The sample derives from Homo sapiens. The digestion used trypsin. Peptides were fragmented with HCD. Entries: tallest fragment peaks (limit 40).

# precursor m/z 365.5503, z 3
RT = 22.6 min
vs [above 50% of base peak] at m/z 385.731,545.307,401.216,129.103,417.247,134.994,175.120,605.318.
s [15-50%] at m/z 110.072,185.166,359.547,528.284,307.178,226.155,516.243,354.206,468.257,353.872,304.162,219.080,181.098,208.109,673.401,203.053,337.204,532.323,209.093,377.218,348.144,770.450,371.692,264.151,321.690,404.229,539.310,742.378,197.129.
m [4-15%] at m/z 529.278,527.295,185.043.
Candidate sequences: {"QPVPKQIER": 0.99}
PTMs: none; Formula: C48H83N15O14; Explained intensity: 51%; Protein: [Pyruvate dehydrogenase (acetyl-transferring)] kinase isozyme 3, mitochondrial (PDK3, Q15120); Neutral mass: 1093.629 Da; Residues whose order the peaks leave open: Q1-V3
Annotation: y1 = 175.120; y2 = 304.162; y3 = 417.247; y4 = 545.307; y5 = 673.401; y5^2 = 337.204; y6 = 770.450; y6^2 = 385.731; y4-H2O = 527.295; y4-NH3 = 528.284; y4-H2O^2 = 264.151; y6-NH3^2 = 377.218; b2-H2O = 208.109; b2-NH3 = 209.093; b3-H2O = 307.178; b4-H2O = 404.229; b5-H2O = 532.323; p-H2O^3 = 359.547; internal-PV = 197.129; internal-PK = 226.155